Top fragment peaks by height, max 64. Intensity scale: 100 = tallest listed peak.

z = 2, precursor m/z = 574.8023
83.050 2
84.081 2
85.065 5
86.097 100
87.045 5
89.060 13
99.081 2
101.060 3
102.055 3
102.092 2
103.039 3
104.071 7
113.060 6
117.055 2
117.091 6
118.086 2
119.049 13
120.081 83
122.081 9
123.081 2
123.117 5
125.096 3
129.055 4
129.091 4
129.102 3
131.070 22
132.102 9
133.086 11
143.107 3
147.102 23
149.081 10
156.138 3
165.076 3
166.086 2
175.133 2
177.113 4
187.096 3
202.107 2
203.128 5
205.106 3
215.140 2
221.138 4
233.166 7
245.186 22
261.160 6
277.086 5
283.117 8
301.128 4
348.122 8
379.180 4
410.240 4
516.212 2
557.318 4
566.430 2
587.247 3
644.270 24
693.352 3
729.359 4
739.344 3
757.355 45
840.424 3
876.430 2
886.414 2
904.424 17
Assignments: {"132.102": "y1 +L", "245.186": "y2 +L", "277.086": "b2 +M[Oxidation]E", "348.122": "b3 +A", "516.212": "b5 +PA", "587.247": "b6 +A", "644.270": "b7 +G", "757.355": "b8 +L", "904.424": "b9 +F", "693.352": "b8-CH4SO", "739.344": "b8-H2O", "840.424": "b9-CH4SO", "886.414": "b9-H2O", "729.359": "a8", "876.430": "a9", "233.166": "internal LF-CO", "261.160": "internal LF", "410.240": "internal PAAGL", "86.097": "imm. L/I", "102.055": "imm. E", "120.081": "imm. F"}
Peptide: M[Oxidation]EAPAAGLFLL 99%
Molecular formula: C53H85N11O15S | Theoretical neutral mass: 1147.5947 Da | Precursor error: -4.1 ppm | Intensity explained: 61%

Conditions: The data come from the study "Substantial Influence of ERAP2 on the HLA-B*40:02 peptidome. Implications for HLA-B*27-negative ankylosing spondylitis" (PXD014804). Sample organism: Homo sapiens. Digestion protocol: none (no protease). The mass spectrometer used was Q Exactive, with HCD as the fragmentation method.